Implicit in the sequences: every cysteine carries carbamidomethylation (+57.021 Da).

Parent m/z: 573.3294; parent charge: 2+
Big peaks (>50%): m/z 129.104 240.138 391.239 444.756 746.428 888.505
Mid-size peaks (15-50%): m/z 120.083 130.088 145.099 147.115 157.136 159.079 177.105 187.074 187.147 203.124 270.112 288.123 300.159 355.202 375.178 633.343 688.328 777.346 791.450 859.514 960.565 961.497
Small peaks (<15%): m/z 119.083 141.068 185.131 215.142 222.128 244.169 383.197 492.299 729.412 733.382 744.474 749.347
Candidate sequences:
- EKPGLEGIFR, good, 90%
Mods: none
Formula: C52H84N14O15
Cleavages seen: 3 of 9
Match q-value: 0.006
Source protein: Ribonuclease R (rnr, A0A5F0MHQ2)
Position in protein: 69-78
Protein's organism: Carnobacterium divergens
Labelled peaks: 120.083 Imm-F; 240.138 b2-H2O; 300.159 internal GLE; 355.202 b3; 444.756 y8++; 492.299 y4; 791.450 y7; 888.505 y8

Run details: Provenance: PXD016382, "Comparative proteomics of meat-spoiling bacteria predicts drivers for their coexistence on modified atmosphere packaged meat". Recorded for this sample: material: bacterial cells; medium: meat simulation medium; time: exponential growth phase. Proteins were digested with trypsin. Instrument = Q Exactive HF-X; fragmentation = HCD.